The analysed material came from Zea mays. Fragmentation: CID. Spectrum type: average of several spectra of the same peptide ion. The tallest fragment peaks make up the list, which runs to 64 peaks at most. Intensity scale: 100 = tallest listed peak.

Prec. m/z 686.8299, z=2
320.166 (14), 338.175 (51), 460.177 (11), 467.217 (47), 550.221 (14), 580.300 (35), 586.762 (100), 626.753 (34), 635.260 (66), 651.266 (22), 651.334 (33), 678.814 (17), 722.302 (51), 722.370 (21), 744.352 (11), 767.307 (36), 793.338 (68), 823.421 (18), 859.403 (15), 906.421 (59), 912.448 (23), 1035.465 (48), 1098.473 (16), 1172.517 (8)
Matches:
- SIHELAATC(+57.02)DQK (prob. 99%)
Formula: C56H93N17O21S
Monoisotopic mass: 1371.6453 Da
Explained intensity: 74%
Bonds covered: 8 of 11
Annotated peaks:
| m/z | ion |
|---|---|
| 586.762 | y_10^2 |
| 793.338 | y_7 |
| 906.421 | y_8 |
| 338.175 | b_3 |
| 722.302 | y_6 |
| 1035.465 | y_9 |
| 467.217 | b_4 |
| 580.300 | b_5 |
| 651.334 | b_6 |
| 651.266 | y_5 |
| 722.370 | b_7 |
| 823.421 | b_8 |
| 1098.473 | b_10 |
| 320.166 | b_3-H2O |
| 550.221 | y_4 |
| 1172.517 | y_10 |